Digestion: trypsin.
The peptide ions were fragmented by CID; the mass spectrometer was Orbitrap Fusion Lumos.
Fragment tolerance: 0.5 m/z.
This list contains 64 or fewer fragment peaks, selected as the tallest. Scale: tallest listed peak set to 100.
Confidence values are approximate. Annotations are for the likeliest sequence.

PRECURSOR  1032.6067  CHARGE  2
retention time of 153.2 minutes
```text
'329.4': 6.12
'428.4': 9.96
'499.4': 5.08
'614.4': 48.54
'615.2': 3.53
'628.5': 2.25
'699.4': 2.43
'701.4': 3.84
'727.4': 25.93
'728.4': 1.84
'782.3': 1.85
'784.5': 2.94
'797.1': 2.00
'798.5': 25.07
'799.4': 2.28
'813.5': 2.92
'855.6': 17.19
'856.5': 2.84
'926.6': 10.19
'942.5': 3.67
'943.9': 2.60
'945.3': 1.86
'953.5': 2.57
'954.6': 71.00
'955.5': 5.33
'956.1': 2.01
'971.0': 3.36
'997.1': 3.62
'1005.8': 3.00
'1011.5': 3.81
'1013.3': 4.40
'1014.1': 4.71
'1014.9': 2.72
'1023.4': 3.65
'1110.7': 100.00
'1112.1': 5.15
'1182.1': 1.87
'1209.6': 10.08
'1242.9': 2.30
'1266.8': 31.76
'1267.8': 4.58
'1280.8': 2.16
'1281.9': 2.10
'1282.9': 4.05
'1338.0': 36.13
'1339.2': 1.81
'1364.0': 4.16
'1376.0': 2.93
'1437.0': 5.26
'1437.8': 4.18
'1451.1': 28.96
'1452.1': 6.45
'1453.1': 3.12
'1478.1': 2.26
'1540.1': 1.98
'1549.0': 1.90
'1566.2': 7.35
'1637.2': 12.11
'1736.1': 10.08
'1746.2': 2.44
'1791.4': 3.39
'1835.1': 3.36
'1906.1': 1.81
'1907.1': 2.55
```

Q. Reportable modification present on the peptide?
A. Yes, list a TMT 6/10/11-plex tag on the N-terminus.

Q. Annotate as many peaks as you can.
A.
701.4,y6+
942.5,y8+ +QI
1110.7,y10+ +PA
1209.6,y11+ +V
1266.8,y12+ +G
1338.0,y13+ +A
1451.1,y14+ +I
1637.2,y16+ +AD
1736.1,y17+ +V
329.4,b1+ +[TMT6plex]-V
428.4,b2+ +V
499.4,b3+ +A
614.4,b4+ +D
727.4,b5+ +I
798.5,b6+ +A
855.6,b7+ +G
954.6,b8+ +V
1364.0,b12+
1478.1,b13+ +N
699.4,a5+
926.6,a8+
615.2,b4+ M+1
728.4,b5+ M+1
799.4,b6+ M+1
856.5,b7+ M+1
955.5,b8+ M+1
1267.8,y12+ M+1
1452.1,y14+ M+1

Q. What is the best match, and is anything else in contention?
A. [TMT6plex]-VVADIAGVPAQINIAEVR (high)